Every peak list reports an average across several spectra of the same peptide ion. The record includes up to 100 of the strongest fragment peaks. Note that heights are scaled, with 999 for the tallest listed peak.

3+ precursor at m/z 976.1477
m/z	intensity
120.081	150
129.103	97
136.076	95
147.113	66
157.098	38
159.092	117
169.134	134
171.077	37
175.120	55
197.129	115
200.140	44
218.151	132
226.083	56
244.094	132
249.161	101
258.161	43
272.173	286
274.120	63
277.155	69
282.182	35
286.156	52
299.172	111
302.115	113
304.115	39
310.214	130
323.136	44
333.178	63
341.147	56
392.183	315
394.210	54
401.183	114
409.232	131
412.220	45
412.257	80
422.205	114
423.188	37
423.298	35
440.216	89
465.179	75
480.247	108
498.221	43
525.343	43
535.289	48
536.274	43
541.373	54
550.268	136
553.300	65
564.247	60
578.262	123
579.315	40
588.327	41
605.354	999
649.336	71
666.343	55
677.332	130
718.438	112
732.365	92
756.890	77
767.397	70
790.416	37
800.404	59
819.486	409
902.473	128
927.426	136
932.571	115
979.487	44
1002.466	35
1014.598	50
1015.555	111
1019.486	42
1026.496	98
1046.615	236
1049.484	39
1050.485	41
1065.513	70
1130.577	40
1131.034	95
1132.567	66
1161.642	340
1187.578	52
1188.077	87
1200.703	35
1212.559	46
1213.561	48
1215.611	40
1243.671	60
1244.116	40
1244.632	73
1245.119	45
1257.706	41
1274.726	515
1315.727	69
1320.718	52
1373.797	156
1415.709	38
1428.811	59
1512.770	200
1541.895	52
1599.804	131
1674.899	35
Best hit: ENPVLIMGDMNISPGDLDIGIGEENRK - near certain, 99%
Modified residues: none | Formula: C123H204N34O44S2 | Monoisotopic mass: 2925.4212 Da | Explained intensity: 25% | Order taken from the database: E1-N2, G8-D9, M10-I12, G15-D16, G20-I21, G22-R26
Ion assignments: 129.103 = y1-H2O, 147.113 = y1, 226.083 = b2-H2O, 244.094 = b2, 310.214 = internal-PVL, 323.136 = b3-H2O, 341.147 = b3, 412.220 = a4, 422.205 = b4-H2O, 423.188 = b4-NH3, 423.298 = internal-PVLI, 440.216 = b4, 498.221 = internal-PGDLD, 535.289 = b5-H2O, 536.274 = b5-NH3, 553.300 = b5, 732.365 = y6, 756.890 = y14(2+), 800.404 = y15(2+), 902.473 = y8, 979.487 = y18(2+), 1015.555 = y9, 1065.513 = y20(2+), 1130.577 = y10, 1131.034 = y21(2+), 1187.578 = y22(2+), 1188.077 = y22(2+)+i, 1243.671 = y11, 1244.116 = y23(2+), 1244.632 = y23(2+)+i, 1245.119 = y23(2+)+2i, 1415.709 = y13, 1512.770 = y14, 1599.804 = y15

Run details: Sample species: Escherichia coli. Fragmentation was done with HCD.